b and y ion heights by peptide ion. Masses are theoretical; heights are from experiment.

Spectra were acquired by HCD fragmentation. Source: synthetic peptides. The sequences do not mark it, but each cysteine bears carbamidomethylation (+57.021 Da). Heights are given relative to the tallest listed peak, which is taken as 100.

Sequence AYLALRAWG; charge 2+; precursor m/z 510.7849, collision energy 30
235.108; 59 = b2 / 262.119; 2 = y2 / 348.192; 15 = b3 / 393.735; 4 = y7 2+ / 419.229; 3 = b4 / 489.257; 13 = y4 / 602.341; 40 = y5 / 673.378; 94 = y6 /
688.414; 5 = b6 / 759.451; 10 = b7 / 786.462; 100 = y7 / 949.525; 3 = y8

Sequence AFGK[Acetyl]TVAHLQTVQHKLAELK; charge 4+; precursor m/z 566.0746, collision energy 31
147.113; 40 = y1 / 219.113; 29 = b2 / 260.197; 45 = y2 / 419.761; 6 = y7 2+ / 460.277; 5 = y4 / 539.314; 13 = y14 3+ / 572.337; 6 = y15 3+ / 573.361; 17 = y5 /
583.848; 4 = y10 2+ / 606.019; 29 = y16 3+ / 647.878; 7 = y11 2+ / 662.721; 15 = y17 3+ / 681.729; 100 = y18 3+ / 701.456; 5 = y6 / 704.420; 15 = y12 2+ / 730.751; 7 = y19 3+ /
772.949; 22 = y13 2+ / 808.468; 30 = y14 2+ / 838.515; 13 = y7 / 858.002; 15 = y15 2+ / 908.526; 48 = y16 2+ / 966.573; 6 = y8

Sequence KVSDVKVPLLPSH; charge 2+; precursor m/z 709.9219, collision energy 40
156.077; 100 = y1 / 228.171; 10 = b2 / 243.109; 29 = y2 / 315.203; 4 = b3 / 340.162; 65 = y3 / 430.230; 11 = b4 / 453.246; 8 = y4 / 529.298; 17 = b5 /
657.393; 6 = b6 / 663.382; 9 = y6 / 756.461; 8 = b7 / 762.451; 1 = y7 / 853.514; 2 = b8 / 966.598; 1 = b9 / 1079.682; 2 = b10

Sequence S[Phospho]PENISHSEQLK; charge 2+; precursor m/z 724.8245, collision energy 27
147.113; 13 = y1 / 260.197; 12 = y2 / 265.058; 5 = b2 / 388.255; 6 = y3 / 394.101; 7 = b3 / 508.144; 8 = b4 / 517.298; 5 = y4 / 528.278; 25 = y9 2+ /
592.799; 16 = y10 2+ / 604.330; 18 = y5 / 641.325; 100 = y11 2+ / 741.389; 18 = y6 / 828.421; 51 = y7 / 941.505; 13 = y8 / 1055.548; 60 = y9 / 1061.394; 4 = b9 /
1189.452; 4 = b10

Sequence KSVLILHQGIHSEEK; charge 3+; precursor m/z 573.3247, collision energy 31
147.113; 24 = y1 / 216.134; 7 = b2 / 276.155; 24 = y2 / 315.148; 2 = y5 2+ / 315.203; 3 = b3 / 396.261; 11 = b7 2+ / 405.198; 6 = y3 / 428.287; 6 = b4 /
460.290; 10 = b8 2+ / 464.230; 7 = y8 2+ / 488.801; 7 = b9 2+ / 492.230; 18 = y4 / 532.760; 34 = y9 2+ / 541.371; 10 = b5 / 589.302; 30 = y10 2+ / 613.872; 7 = b11 2+ /
629.289; 25 = y5 / 645.844; 25 = y11 2+ / 654.455; 17 = b6 / 657.388; 3 = b12 2+ / 702.386; 40 = y12 2+ / 721.909; 12 = b13 2+ / 742.373; 5 = y6 / 751.920; 39 = y13 2+ /
786.431; 26 = b14 2+ / 791.514; 12 = b7 / 795.436; 100 = y14 2+ / 799.394; 38 = y7 / 927.453; 19 = y8 / 1064.512; 20 = y9 / 1089.678; 3 = b10 / 1177.596; 14 = y10 /
1290.680; 3 = y11 / 1403.764; 1 = y12

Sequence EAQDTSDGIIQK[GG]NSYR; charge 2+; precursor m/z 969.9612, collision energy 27
175.119; 12 = y1 / 329.146; 8 = b3 / 338.182; 9 = y2 / 425.214; 19 = y3 / 444.173; 12 = b4 / 539.257; 39 = y4 / 545.220; 14 = b5 / 632.252; 4 = b6 /
697.855; 4 = y11 2+ / 747.279; 9 = b7 / 748.379; 5 = y12 2+ / 781.395; 49 = y5 / 804.301; 10 = b8 / 805.892; 5 = y13 2+ / 869.921; 16 = y14 2+ / 905.440; 5 = y15 2+ /
909.454; 92 = y6 / 917.385; 16 = b9 / 1022.538; 100 = y7 / 1030.469; 9 = b10 / 1135.622; 12 = y8 / 1158.527; 4 = b11 / 1192.643; 49 = y9 / 1307.670; 29 = y10 /
1394.702; 48 = y11 / 1495.750; 20 = y12 / 1610.777; 17 = y13

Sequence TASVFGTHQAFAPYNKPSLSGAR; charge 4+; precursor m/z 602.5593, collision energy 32
173.092; 34 = b2 / 175.119; 5 = y1 / 260.124; 7 = b3 / 344.193; 9 = y7 2+ / 390.210; 2 = y4 / 397.216; 4 = y11 3+ / 408.240; 3 = y8 2+ / 465.262; 2 = y9 2+ /
546.793; 4 = y10 2+ / 574.286; 5 = b16 3+ / 581.969; 5 = y16 3+ / 590.326; 8 = y6 / 595.320; 27 = y11 2+ / 630.838; 7 = y12 2+ / 634.659; 5 = y18 3+ / 673.343; 2 = b19 3+ /
683.682; 25 = y19 3+ / 687.378; 100 = y7 / 704.373; 5 = y13 2+ / 716.704; 4 = y20 3+ / 739.891; 10 = y14 2+ / 745.715; 17 = y21 3+ / 769.394; 5 = y22 3+ / 803.920; 7 = y15 2+ /
815.473; 4 = y8 / 872.450; 5 = y16 2+ / 929.516; 10 = y9 / 951.484; 3 = y18 2+ / 1025.019; 5 = y19 2+ / 1092.580; 4 = y10 / 1189.632; 5 = y11

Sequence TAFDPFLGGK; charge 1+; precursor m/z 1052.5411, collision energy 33
147.113; 1 = y1 / 173.092; 7 = b2 / 204.134; 3 = y2 / 261.156; 17 = y3 / 320.160; 2 = b3 / 374.240; 29 = y4 / 435.187; 11 = b4 / 521.308; 8 = y5 /
532.240; 5 = b5 / 618.361; 100 = y6 / 679.309; 12 = b6 / 733.388; 8 = y7 / 792.393; 9 = b7 / 849.414; 3 = b8 / 880.456; 5 = y8 / 906.436; 2 = b9 /
951.493; 1 = y9

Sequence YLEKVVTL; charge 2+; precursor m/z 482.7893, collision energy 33
132.102; 100 = y1 / 233.150; 81 = y2 / 277.155; 47 = b2 / 406.197; 15 = b3 / 534.292; 13 = b4 / 559.381; 21 = y5 / 633.361; 56 = b5 / 688.424; 68 = y6 /
732.429; 37 = b6 / 801.508; 18 = y7 / 833.477; 26 = b7

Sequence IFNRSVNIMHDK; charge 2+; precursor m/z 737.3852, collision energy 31
147.113; 11 = y1 / 262.140; 42 = y2 / 399.199; 58 = y3 / 416.227; 5 = b7 2+ / 472.769; 5 = b8 2+ / 530.239; 26 = y4 / 606.819; 21 = b10 2+ / 607.309; 16 = y10 2+ /
664.332; 79 = b11 2+ / 680.843; 5 = y11 2+ / 717.404; 11 = b6 / 757.366; 5 = y6 / 831.447; 32 = b7 / 944.531; 42 = b8 / 1075.572; 100 = b9 / 1212.631; 21 = b10